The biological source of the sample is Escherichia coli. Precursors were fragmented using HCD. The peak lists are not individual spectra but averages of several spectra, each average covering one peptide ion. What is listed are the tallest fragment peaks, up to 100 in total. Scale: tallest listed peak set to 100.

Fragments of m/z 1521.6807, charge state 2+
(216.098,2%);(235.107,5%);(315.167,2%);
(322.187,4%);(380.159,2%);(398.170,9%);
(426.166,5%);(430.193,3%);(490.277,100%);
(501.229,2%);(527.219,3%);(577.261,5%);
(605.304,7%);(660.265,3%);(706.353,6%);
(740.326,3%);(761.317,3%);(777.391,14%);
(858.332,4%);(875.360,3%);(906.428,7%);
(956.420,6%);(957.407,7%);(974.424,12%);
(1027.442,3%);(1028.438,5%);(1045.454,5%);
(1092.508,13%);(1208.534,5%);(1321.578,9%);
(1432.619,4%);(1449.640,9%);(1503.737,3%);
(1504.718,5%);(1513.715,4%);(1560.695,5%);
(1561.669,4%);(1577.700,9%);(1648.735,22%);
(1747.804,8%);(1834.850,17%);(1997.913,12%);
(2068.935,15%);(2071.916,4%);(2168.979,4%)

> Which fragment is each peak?
- y2, 322.187
- y4, 490.277
- y5, 605.304
- y6, 706.353
- y7, 777.391
- y8, 906.428
- y9, 1092.508
- y11, 1321.578
- y12, 1449.640
- y13, 1577.700
- y14, 1648.735
- y15, 1747.804
- y16, 1834.850
- y17, 1997.913
- y18, 2068.935
- b2, 235.107
- b3, 398.170
- b5, 660.265
- b6, 761.317
- b7, 875.360
- b8, 974.424
- b9, 1045.454
- b10, 1208.534
- y12-NH3, 1432.619
- b3-H2O, 380.159
- b7-NH3, 858.332
- b8-H2O, 956.420
- b8-NH3, 957.407
- b9-H2O, 1027.442
- b9-NH3, 1028.438
- int(TN), 216.098
- int(TNV), 315.167
- int(YFD), 426.166
- int(DTNV), 430.193
- int(YFDT), 527.219

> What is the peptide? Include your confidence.
SFYFDTNVAYSVAQQNDWEATDPAFR (prob. 99%)

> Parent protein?
Maltoporin (lamB, P02943), residues 82 to 107.

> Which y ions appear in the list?
y2, y4, y5, y6, y7, y8, y9, y11, y12, y13, y14, y15, y16, y17 and y18.

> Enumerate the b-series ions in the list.
b2, b3, b5, b6, b7, b8, b9 and b10.

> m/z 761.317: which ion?
m/z 761.317 represents b6, namely the first 6 residues (SFYFDT), charge 1+.